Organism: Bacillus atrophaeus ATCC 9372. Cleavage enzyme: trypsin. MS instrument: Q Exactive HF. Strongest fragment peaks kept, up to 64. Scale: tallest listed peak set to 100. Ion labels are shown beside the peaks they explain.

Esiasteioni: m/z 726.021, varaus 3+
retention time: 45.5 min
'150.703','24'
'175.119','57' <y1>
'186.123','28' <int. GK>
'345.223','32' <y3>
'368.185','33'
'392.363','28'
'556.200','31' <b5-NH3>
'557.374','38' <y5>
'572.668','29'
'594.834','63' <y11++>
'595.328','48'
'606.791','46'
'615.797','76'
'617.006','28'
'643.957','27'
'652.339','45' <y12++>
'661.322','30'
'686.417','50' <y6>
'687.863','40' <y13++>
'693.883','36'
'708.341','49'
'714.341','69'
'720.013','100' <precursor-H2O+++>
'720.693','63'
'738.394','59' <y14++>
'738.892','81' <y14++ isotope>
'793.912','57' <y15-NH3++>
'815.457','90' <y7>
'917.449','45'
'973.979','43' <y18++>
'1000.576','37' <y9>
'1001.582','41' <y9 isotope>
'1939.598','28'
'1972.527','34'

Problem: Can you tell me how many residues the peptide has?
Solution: 20 residues long.

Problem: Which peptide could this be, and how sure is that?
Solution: QTNNDQTADTSGKEEIVAVR
Probability correct: 99%

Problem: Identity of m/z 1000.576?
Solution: The signal at m/z 1000.576 is annotated y9: the last 9 residues (GKEEIVAVR), charge 1+.